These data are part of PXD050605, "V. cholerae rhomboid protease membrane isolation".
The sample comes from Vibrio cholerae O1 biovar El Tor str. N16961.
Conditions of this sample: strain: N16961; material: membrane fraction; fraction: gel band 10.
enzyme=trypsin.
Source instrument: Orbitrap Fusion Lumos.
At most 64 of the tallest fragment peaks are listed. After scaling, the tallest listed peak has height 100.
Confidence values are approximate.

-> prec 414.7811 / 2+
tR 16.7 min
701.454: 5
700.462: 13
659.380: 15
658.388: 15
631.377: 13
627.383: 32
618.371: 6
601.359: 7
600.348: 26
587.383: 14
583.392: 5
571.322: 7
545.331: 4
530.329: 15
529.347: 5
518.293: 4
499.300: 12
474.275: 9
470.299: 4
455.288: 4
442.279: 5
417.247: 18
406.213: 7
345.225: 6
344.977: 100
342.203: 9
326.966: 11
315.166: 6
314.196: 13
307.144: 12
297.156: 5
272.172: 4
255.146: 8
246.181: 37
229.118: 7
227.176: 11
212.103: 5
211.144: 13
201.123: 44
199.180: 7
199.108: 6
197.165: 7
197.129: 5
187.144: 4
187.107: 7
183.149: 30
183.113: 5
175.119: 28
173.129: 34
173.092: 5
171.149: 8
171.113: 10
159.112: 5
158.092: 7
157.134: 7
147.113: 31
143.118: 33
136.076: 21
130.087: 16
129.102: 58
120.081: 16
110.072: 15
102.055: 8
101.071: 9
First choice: KILLDVK [0.65]; or KLLLDVK [0.25]
I/L variants: identical fragment masses.
Peak annotations (top candidate):
701.454: 5 [n/a]
700.462: 13 [y6]
659.380: 15 [n/a]
658.388: 15 [n/a]
631.377: 13 [n/a]
627.383: 32 [n/a]
618.371: 6 [n/a]
601.359: 7 [n/a]
600.348: 26 [n/a]
587.383: 14 [y5]
583.392: 5 [n/a]
571.322: 7 [n/a]
545.331: 4 [n/a]
530.329: 15 [n/a]
529.347: 5 [n/a]
518.293: 4 [n/a]
499.300: 12 [n/a]
474.275: 9 [n/a]
470.299: 4 [n/a]
455.288: 4 [n/a]
442.279: 5 [n/a]
417.247: 18 [n/a]
406.213: 7 [n/a]
345.225: 6 [n/a]
344.977: 100 [n/a]
342.203: 9 [n/a]
326.966: 11 [n/a]
315.166: 6 [n/a]
314.196: 13 [n/a]
307.144: 12 [n/a]
297.156: 5 [n/a]
272.172: 4 [n/a]
255.146: 8 [n/a]
246.181: 37 [y2]
229.118: 7 [n/a]
227.176: 11 [n/a]
212.103: 5 [n/a]
211.144: 13 [n/a]
201.123: 44 [n/a]
199.180: 7 [n/a]
199.108: 6 [n/a]
197.165: 7 [n/a]
197.129: 5 [n/a]
187.144: 4 [n/a]
187.107: 7 [n/a]
183.149: 30 [n/a]
183.113: 5 [n/a]
175.119: 28 [n/a]
173.129: 34 [n/a]
173.092: 5 [n/a]
171.149: 8 [n/a]
171.113: 10 [n/a]
159.112: 5 [n/a]
158.092: 7 [n/a]
157.134: 7 [n/a]
147.113: 31 [y1]
143.118: 33 [n/a]
136.076: 21 [n/a]
130.087: 16 [y1-NH3]
129.102: 58 [y1-H2O]
120.081: 16 [n/a]
110.072: 15 [n/a]
102.055: 8 [n/a]
101.071: 9 [n/a]